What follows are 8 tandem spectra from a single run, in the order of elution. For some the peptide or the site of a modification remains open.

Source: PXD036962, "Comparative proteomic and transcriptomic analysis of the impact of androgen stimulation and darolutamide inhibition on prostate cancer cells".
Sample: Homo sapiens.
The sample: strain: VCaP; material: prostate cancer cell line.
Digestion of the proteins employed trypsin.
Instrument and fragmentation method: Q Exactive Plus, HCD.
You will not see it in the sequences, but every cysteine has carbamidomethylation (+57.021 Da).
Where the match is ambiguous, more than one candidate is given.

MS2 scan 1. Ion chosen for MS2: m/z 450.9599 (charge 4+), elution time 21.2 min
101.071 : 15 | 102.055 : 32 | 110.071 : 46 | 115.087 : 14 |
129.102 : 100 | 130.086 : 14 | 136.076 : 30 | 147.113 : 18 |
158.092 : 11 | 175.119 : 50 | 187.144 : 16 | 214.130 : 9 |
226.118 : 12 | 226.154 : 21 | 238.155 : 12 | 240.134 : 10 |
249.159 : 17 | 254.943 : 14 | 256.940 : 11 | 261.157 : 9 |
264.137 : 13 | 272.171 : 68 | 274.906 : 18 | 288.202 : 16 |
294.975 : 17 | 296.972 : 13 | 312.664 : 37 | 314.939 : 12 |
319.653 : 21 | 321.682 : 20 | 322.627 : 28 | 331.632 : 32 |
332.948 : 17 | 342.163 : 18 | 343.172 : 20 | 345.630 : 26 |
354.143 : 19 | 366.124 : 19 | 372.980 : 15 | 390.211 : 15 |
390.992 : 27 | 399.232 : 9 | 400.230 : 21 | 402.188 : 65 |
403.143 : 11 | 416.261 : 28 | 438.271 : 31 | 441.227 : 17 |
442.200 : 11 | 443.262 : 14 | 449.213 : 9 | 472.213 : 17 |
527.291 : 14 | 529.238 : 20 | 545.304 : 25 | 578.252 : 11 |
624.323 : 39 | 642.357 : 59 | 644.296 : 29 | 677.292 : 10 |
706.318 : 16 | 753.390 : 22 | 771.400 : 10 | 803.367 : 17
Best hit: RGEEGHDPKEPEQLR with an aluminium ion in place of three protons (+23.958 Da) (unlocalised) (90%)
Observed mass: 1799.810 Da
Identified fragments:
- immonium Q, 101.07
- immonium E, 102.06
- immonium H, 110.07
- y1-NH3, 158.09
- y1, 175.12
- b2, 214.13
- y2, 288.20
- y5 2+, 321.68
- b3, 343.17
- y3-NH3, 399.23
- b7 2+, 403.14
- y3, 416.26
- b4, 472.21
- y4-H2O, 527.29
- b5, 529.24
- y4, 545.30
- y5, 642.36
- y6-H2O, 753.39
- y6, 771.40

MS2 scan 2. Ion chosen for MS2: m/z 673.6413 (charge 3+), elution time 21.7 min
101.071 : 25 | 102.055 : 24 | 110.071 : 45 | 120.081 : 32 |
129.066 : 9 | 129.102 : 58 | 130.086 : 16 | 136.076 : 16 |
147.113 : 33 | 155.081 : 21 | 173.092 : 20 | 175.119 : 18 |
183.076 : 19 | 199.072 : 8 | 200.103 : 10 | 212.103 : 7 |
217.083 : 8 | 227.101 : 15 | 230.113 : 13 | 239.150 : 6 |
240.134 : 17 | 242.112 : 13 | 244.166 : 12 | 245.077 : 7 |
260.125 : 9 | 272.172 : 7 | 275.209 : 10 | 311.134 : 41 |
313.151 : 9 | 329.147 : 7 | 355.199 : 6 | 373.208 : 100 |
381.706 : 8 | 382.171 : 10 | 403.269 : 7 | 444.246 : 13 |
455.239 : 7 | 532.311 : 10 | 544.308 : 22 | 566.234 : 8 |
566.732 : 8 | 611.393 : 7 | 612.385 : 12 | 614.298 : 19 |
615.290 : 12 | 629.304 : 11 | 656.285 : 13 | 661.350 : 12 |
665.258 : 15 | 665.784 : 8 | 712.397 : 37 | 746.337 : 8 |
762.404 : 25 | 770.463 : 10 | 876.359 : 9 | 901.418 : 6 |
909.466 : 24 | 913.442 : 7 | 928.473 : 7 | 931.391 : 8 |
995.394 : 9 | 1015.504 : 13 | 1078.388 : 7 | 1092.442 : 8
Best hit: EAQAQHN(+0.98)NSEFTEEQKK (50%); or EAQAQHNN(+0.98)SEFTEEQKK (40%)
These differ only in where the modification sits.
Observed mass: 2017.902 Da
Identified fragments for the leading candidate:
- immonium Q, 101.07
- a1, 102.06
- immonium H, 110.07
- immonium F, 120.08
- y1-H2O, 129.10
- y1-NH3, 130.09
- y1, 147.11
- a2, 173.09
- b2-H2O, 183.08
- y2, 275.21
- b3-H2O, 311.13
- b3, 329.15
- y6 2+, 381.71
- b4-H2O, 382.17
- y3, 403.27
- y7 2+, 455.24
- y4, 532.31
- y5, 661.35
- y12 2+, 746.34
- y6, 762.40
- b8-H2O, 876.36
- y15-NH3 2+, 901.42
- y7, 909.47
- b10-H2O, 1092.44

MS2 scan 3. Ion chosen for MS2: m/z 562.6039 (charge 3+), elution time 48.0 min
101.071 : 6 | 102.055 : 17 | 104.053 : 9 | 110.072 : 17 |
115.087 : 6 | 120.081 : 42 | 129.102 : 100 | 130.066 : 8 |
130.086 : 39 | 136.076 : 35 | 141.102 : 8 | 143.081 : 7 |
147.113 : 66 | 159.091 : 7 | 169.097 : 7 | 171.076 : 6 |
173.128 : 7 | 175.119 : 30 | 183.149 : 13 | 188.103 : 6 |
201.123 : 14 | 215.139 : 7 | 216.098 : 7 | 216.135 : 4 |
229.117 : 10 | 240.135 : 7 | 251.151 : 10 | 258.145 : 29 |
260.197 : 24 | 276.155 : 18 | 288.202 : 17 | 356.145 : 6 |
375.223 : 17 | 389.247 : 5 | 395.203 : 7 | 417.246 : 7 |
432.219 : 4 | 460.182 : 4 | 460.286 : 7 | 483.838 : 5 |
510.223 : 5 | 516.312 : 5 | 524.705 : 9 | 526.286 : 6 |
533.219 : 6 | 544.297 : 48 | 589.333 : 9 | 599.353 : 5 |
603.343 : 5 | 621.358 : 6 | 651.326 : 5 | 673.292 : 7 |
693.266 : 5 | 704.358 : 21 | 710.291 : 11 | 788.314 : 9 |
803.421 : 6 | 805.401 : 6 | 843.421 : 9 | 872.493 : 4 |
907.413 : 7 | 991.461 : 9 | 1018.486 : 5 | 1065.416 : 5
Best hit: KVEEAEPEEFVVEK, carrying an aluminium ion in place of three protons (+23.958 Da) at an undetermined site (40%); or anything else (60%)
Observed mass: 1684.790 Da
Identified fragments:
- immonium E, 102.06
- immonium F, 120.08
- y1-H2O, 129.10
- y2-NH3 2+, 130.07
- y1-NH3, 130.09
- y1, 147.11
- y2-H2O, 258.15
- y2, 276.16
- int EPE, 356.15
- y3, 375.22
- b8-NH3 2+, 460.18
- b9-NH3 2+, 524.71
- b9 2+, 533.22
- y5-H2O, 603.34
- y5, 621.36
- b6-NH3, 693.27
- b6, 710.29

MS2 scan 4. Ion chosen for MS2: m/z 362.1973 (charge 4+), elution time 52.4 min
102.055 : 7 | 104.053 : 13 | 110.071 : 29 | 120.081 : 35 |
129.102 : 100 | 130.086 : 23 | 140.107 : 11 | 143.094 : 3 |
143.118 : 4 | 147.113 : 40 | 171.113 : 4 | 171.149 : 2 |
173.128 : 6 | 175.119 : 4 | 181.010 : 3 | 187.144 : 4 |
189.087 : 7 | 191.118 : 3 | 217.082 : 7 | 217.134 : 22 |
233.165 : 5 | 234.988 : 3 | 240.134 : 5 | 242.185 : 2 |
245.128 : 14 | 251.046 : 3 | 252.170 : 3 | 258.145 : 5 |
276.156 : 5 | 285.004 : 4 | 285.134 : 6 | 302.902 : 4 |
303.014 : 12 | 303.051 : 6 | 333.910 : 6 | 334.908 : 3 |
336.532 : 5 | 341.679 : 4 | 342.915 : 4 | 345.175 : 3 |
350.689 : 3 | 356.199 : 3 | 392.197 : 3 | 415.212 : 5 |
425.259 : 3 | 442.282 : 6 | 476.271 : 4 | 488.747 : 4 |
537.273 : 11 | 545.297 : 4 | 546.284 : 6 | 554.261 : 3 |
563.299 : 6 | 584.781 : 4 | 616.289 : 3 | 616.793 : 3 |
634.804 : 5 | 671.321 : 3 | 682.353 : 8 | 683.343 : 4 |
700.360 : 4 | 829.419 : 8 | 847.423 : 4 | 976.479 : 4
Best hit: unassigned
Observed mass: 1444.760 Da

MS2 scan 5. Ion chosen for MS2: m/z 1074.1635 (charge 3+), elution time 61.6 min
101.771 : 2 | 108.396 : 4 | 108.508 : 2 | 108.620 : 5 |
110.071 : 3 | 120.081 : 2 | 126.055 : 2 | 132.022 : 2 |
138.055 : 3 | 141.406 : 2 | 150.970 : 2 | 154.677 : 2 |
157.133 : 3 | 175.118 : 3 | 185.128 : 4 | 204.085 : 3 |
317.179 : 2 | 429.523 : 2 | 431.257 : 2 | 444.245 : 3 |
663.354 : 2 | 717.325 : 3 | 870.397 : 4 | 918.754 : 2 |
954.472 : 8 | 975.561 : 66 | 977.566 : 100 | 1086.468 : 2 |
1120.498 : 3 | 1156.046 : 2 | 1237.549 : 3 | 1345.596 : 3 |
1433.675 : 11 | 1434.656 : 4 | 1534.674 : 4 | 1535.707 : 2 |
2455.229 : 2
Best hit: LASTGTSEYAAYDQN(+0.98)ITPLHTDFSGSSTER (70%); or LASTGTSEYAAYDQ(+0.98)NITPLHTDFSGSSTER (15%); or anything else (15%)
These differ only in where the modification sits.
Observed mass: 3219.469 Da
Identified fragments for the leading candidate:
- immonium H, 110.07
- immonium F, 120.08
- a2, 157.13
- y1, 175.12
- b2, 185.13
- y13 2+, 717.33
- y8, 870.40
- y10, 1086.47
- y20 2+, 1120.50
- y21 2+, 1156.05
- y22 2+, 1237.55
- y24 2+, 1345.60
- y13, 1433.68

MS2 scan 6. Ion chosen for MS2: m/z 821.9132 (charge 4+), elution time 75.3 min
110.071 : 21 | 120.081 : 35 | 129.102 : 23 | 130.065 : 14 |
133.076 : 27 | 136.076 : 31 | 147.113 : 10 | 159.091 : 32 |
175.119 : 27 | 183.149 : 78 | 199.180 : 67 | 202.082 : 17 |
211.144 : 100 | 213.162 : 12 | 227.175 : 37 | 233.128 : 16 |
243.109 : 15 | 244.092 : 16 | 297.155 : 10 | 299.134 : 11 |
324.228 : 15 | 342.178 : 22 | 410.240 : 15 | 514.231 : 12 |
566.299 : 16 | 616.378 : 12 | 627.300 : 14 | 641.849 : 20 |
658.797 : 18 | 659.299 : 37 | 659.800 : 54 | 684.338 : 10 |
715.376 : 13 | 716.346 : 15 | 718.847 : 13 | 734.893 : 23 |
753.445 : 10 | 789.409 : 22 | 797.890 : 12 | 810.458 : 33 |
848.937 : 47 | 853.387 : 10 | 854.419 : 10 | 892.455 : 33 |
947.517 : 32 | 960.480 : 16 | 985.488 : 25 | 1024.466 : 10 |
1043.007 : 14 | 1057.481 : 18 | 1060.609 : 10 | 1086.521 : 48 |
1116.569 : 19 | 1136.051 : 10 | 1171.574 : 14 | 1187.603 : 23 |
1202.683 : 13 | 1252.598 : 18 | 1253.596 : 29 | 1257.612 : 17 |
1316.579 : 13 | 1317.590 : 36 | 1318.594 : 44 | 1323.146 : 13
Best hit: LLSNPLMGDAVSDWSPMHEAAIHGHQLSLR at M+2 (98%)
Modified residues: none | Bonds covered: 17 of 29 | Observed mass: 3283.624 Da (M+2 peak)
Identified fragments:
- immonium H, 110.07
- immonium W, 159.09
- y1, 175.12
- a2, 199.18
- b2, 227.18
- int GDA, 244.09
- int SNP, 299.13
- b4-H2O, 410.24
- int PLMGD, 514.23
- y15 3+, 566.30
- y5, 616.38
- y13 2+, 734.89
- y6, 753.45
- y7, 810.46
- y15 2+, 848.94
- y16 2+, 892.46
- y8, 947.52
- y17 2+, 985.49
- y18 2+, 1043.01
- y9, 1060.61
- y19 2+, 1086.52
- y20 2+, 1136.05
- y21 2+, 1171.57
- y11, 1202.68
- y23 2+, 1257.61

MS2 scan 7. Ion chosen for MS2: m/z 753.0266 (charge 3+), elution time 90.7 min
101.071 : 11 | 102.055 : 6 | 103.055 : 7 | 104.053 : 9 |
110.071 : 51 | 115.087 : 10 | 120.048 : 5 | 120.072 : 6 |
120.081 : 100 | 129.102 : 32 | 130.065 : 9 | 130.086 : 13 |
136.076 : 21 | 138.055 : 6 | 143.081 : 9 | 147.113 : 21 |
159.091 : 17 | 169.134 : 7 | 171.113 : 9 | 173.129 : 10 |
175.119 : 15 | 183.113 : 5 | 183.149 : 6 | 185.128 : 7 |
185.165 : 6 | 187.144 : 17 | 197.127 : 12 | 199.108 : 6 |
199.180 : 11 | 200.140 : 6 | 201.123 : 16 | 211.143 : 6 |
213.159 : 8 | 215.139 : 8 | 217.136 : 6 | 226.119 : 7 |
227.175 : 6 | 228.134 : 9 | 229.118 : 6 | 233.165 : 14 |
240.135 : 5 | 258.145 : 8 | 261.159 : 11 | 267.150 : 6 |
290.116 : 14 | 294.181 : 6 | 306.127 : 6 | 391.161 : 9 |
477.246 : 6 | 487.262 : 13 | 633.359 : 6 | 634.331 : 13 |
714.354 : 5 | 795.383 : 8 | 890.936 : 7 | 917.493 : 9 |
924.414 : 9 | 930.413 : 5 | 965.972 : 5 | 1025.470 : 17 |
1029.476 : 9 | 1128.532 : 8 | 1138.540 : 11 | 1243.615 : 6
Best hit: AAM(+15.99)WSGLFTHLTESWNNFK at M+1 (98%)
Modified residues: oxidation on M3 | Bonds covered: 8 of 18 | Observed mass: 2256.058 Da (M+1 peak)
Identified fragments:
- immonium E, 102.06
- immonium M, 104.05
- immonium H, 110.07
- a2, 115.09
- immonium F, 120.08
- y1-H2O, 129.10
- y1-NH3, 130.09
- b2, 143.08
- y1, 147.11
- immonium W, 159.09
- int GL, 171.11
- int LT-CO, 187.14
- int LT-H2O, 197.13
- int LT, 215.14
- b3-CH4SO, 226.12
- int LF-CO, 233.17
- int SGL-H2O, 240.14
- int SGL, 258.15
- int LF, 261.16
- b3, 290.12
- y2, 294.18
- y6, 795.38
- y15 2+, 890.94
- y7, 924.41
- y8, 1025.47
- prec 2+, 1128.53

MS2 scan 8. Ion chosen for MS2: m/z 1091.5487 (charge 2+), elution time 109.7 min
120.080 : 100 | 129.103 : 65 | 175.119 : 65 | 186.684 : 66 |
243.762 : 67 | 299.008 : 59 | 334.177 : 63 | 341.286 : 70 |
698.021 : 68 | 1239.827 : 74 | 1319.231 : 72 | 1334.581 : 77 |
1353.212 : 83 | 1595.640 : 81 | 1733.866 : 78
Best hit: KEIMVGSM(+15.99)FQAEIPVGICR at M+1 (35%); or KEIM(+15.99)VGSMFQAEIPVGICR at M+1 (25%); or anything else (40%)
These differ only in where the modification sits.
Observed mass: 2181.083 Da (M+1 peak)
Identified fragments for the leading candidate:
- immonium F, 120.08
- y1, 175.12
- b16, 1733.87